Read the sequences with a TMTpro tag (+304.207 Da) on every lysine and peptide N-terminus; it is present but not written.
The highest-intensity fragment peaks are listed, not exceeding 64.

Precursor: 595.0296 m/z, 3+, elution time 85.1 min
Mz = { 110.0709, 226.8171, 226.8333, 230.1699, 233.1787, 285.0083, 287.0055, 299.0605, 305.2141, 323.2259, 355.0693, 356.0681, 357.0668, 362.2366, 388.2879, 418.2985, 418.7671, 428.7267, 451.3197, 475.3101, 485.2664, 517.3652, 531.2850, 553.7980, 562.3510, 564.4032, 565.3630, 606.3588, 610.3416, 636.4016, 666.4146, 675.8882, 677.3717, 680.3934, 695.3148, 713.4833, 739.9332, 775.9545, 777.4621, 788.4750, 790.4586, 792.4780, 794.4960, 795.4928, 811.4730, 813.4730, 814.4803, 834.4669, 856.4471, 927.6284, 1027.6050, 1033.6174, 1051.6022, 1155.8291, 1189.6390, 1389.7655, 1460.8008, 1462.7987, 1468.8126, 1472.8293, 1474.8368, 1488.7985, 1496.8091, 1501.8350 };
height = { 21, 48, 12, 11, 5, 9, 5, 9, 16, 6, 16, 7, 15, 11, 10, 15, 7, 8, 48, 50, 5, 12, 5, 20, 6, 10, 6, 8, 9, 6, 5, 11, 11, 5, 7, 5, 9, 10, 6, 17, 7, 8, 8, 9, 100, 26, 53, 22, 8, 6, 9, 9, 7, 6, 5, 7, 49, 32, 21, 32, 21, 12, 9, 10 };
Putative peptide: GPFIDLHLLK with a sodium ion in place of a proton (+21.982 Da); the site is not settled
Chance of being right: 0.40
Other contenders: -
Precursor neutral mass: 1782.067 Da
Peak identities: 451.3197 y1, 110.0709 immonium H, 553.7980 b7^2, 305.2141 whole tag, 362.2366 b1, 564.4032 y2, 610.3416 b8^2, 856.4471 b5, 606.3588 b3, 927.6284 y5

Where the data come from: Cleavage enzyme: trypsin. Acquired on Orbitrap Fusion Lumos.